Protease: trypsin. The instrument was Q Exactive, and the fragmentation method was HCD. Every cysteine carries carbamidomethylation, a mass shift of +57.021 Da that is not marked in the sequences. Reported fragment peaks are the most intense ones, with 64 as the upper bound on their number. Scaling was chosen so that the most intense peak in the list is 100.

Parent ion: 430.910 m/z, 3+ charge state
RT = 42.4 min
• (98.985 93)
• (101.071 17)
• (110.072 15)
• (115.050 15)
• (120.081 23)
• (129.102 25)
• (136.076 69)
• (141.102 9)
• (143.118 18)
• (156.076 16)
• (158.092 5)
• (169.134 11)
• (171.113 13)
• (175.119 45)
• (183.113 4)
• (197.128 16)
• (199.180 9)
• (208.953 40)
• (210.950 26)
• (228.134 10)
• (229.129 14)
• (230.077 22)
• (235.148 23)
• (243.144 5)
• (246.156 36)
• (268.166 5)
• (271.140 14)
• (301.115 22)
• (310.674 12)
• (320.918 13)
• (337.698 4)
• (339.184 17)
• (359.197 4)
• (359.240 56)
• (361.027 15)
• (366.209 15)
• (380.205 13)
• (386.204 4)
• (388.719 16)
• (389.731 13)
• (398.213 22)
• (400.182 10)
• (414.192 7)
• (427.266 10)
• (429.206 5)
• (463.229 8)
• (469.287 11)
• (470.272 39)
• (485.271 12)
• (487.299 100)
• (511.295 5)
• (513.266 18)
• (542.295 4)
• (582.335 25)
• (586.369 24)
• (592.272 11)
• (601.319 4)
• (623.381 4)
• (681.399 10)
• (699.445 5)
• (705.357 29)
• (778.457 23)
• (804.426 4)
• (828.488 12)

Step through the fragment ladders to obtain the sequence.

With a charge of 3+, the precursor at m/z 430.910 amounts to 1289.708 Da as a neutral molecule.

From the C-terminus, the y series, with water plus one proton (19.018) as its origin:
y1 175.119: +156.101 = R
y2 246.156: +71.037 = A
y3 359.240: +113.084 = L/I
y4 487.299: +128.059 = Q
y5 586.369: +99.070 = V
y6 699.445: +113.076 = L/I
y7 828.488: +129.043 = E
Mass difference, last y ion to MH+: 462.23 = unidentified residues

b series, N-terminal end first, starting from the mass of a proton (1.007):
b ion 463.229: +462.222 = unidentified residues
b ion 592.272: +129.043 = E
b ion 705.357: +113.085 = L/I
b ion 804.426: +99.069 = V

Reading, N- to C-terminus: (462.222 Da)ELVQLAR (unresolved stretches are given as masses). Each L may be isoleucine.

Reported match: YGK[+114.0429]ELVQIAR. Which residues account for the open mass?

Gap 462.222 -> YGK[+114.0429] (462.223)
Its calculated mass is 1289.709 Da, and the precursor gives 1289.708.

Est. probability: 0.99
Ion assignments: 175.119: y1, 246.156: y2, 359.240: y3, 487.299: y4, 586.369: y5, 699.445: y6, 828.488: y7, 463.229: b3, 592.272: b4, 705.357: b5, 804.426: b6, 158.092: y1-NH3, 229.129: y2-NH3, 469.287: y4-H2O, 470.272: y4-NH3, 429.206: internal GK[+114.0429]E, 485.271: internal K[+114.0429]EL, 542.295: internal GK[+114.0429]EL, 101.071: Imm-Q, 136.076: Imm-Y